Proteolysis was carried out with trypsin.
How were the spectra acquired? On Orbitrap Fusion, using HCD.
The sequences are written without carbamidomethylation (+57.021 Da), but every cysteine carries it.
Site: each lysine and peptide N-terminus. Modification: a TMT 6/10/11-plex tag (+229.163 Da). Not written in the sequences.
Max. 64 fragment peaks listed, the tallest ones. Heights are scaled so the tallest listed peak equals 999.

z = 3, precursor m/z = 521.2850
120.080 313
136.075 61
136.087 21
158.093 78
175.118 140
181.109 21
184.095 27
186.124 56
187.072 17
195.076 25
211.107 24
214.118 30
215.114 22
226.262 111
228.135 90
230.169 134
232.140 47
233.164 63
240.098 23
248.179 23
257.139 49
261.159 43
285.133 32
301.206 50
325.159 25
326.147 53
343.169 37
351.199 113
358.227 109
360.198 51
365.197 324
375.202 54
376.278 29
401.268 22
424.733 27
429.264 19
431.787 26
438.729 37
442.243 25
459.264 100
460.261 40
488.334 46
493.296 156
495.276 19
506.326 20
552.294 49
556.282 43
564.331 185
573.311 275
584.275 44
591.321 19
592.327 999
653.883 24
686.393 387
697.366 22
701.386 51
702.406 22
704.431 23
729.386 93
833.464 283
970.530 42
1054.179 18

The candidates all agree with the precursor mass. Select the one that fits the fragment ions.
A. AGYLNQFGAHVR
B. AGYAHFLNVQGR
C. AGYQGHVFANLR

Candidate B.

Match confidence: 99%
Peak labels:
175.118 y1+
232.140 y2+
360.198 y3+
459.264 y4+
573.311 y5+
686.393 y6+
833.464 y7+
301.206 b1+
358.227 b2+
592.327 b4+
729.386 b5+
365.197 b5++
438.729 b6++
495.276 b7++
552.294 b8++
158.093 y1-NH3+
215.114 y2-NH3+
343.169 y3-NH3+
442.243 y4-NH3+
556.282 y5-NH3+
493.296 a3+
564.331 a4+
186.124 NV-CO internal
214.118 NV internal
228.135 LN internal
233.164 FL-CO internal
257.139 HF-CO internal
261.159 FL internal
285.133 HF internal
375.202 FLN internal
120.080 imm(F)
136.075 imm(Y)
230.169 whole tag